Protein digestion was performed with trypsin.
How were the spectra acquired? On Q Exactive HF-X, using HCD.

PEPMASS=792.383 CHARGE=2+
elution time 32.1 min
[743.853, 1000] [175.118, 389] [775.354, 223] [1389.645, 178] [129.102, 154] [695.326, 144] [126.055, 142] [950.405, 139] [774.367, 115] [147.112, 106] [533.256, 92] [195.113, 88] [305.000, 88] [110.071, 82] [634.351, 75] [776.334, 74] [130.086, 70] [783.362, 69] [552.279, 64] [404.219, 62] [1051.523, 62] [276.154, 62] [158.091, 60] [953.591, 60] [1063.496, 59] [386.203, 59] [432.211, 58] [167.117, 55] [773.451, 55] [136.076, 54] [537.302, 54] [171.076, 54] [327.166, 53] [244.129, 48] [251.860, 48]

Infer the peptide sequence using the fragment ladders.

For precursor m/z 792.383 and charge 2+: neutral mass 1582.751 Da.

Stepping through the y ions from the C-terminus, beginning from water plus a proton (19.018):
y1 147.112: +128.094 = K
y2 276.154: +129.042 = E
y3 404.219: +128.065 = Q
y4 533.256: +129.037 = E
y6 776.334: +243.078 = possibly D + Q, or E + N (order not shown)
y8 950.405: +174.071 = a gap consistent with S + S
y9 1063.496: +113.091 = L/I
y(n) 1389.645: +326.149 = a gap, not read here
Last y ion to whole peptide (MH+): 194.11 = a gap consistent with P + P

The b-ion series, read from the N-terminus, with a start of 1.007 (one proton):
b2 195.113: +194.106 = a gap consistent with P + P
b(n) 634.351: +439.238 = a gap, not read here

Together the steps give [194.106 Da][326.149 Da]L[174.071 Da][243.078 Da]EQEK, with each open stretch written as its mass. Mass does not tell L from I, so L stands for either.

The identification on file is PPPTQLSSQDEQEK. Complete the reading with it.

PP accounts for the 194.106 gap (calc. 194.106).
PTQ accounts for the 326.149 gap (calc. 326.159).
SS accounts for the 174.071 gap (calc. 174.064).
QD accounts for the 243.078 gap (calc. 243.086).
Total: 1582.747 Da calculated, 1582.751 Da from the precursor.

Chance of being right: 99%
Assignments:
  129.102 y1-H2O
  130.086 y1-NH3
  147.112 y1
  167.117 a2
  195.113 b2
  276.154 y2
  327.166 int(PTQ)
  386.203 y3-H2O
  404.219 y3
  533.256 y4
  537.302 int(PPTQL)
  634.351 b6
  695.326 y12^2
  743.853 y13^2
  776.334 y6
  783.362 prec-H2O^2
  950.405 y8
  1051.523 b10
  1063.496 y9
  1389.645 y12